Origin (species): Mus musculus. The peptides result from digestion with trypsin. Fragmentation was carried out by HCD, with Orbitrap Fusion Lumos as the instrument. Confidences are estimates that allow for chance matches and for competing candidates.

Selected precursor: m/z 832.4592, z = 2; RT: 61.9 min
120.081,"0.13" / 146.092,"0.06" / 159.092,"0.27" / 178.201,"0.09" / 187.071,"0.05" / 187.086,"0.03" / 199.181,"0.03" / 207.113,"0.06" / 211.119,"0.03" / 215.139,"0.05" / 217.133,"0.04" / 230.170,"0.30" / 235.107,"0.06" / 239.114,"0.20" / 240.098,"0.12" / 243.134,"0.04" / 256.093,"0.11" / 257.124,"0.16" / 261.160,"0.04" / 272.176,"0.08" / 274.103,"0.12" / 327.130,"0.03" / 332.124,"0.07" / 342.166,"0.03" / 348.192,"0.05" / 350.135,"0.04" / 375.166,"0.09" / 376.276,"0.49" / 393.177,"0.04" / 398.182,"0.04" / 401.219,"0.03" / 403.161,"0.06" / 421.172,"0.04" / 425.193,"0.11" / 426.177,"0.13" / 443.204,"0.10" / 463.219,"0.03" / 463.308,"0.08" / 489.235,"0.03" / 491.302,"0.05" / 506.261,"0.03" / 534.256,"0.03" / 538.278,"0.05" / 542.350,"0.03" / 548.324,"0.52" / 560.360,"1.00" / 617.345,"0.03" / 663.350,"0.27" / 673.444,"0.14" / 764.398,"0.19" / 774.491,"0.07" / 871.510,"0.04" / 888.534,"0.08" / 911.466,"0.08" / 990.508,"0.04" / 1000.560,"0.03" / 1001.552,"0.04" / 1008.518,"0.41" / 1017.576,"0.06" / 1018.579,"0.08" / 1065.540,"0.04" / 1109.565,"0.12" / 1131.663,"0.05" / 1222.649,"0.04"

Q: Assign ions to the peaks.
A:
ion	m/z
y1 +K(+229.16)	376.276
y2 +S	463.308
y3 +P	560.360
y4 +L	673.444
y5 +T	774.491
y6 +N	888.534
y7 +E	1017.576
b2 +AD	187.071
b3 +S	274.103
b4 +F	421.172
b5 +L	534.256
y3-H2O	542.350
y6-NH3	871.510
y7-NH3	1000.560
b3-H2O	256.093
b4-H2O	403.161
a4	393.177
a5	506.261
int(DSF-H2O)	332.124
int(SFL)	348.192
int(DSF)	350.135
int(DSFL)	463.219
imm F	120.081
cleaved tag	230.170

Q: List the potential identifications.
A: ADSFLLENTLPSK(+229.16)
Posterior probability: 0.99

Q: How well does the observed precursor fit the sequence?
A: The error is +0.4 ppm relative to the theoretical m/z of 832.4588.

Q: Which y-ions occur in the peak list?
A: y1, y2, y3, y4, y5, y6 and y7.

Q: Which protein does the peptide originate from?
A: Complement C5 (C5, P06684), residues 1175 to 1187.